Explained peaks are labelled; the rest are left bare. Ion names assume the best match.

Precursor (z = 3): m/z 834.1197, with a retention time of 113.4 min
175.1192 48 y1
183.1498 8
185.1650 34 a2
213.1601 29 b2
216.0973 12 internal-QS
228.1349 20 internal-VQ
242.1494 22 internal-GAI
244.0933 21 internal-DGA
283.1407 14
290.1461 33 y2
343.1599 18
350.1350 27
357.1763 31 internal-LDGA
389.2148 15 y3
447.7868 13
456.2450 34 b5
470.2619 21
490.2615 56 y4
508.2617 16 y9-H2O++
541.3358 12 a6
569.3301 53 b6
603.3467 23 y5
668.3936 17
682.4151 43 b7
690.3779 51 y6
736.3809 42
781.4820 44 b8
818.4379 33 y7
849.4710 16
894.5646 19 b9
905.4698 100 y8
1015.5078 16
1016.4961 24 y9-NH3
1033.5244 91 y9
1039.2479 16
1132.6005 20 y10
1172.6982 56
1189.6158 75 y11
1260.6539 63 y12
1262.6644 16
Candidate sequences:
1. VLDGAILVLC[Carbamidomethyl]SVAGVQSQSITVDR: 0.99
Modified residues: carbamidomethylation on C10
Monoisotopic mass: 2499.3367 Da
Matched intensity: 79%
Bond coverage: 18 of 23
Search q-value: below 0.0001
From protein: Elongation factor G 1 (fusA1, Q1D9P5)
Species: Myxococcus xanthus
Measured neutral mass: 2499.337 Da
Residues whose order the peaks leave open: V1-L2, D3-A5, C10-V12

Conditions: Organism(s): Myxococcus xanthus DK 1622. Experimental condition: strain: DK1622 derivative. For digestion, trypsin was used. Which instrument? Q Exactive.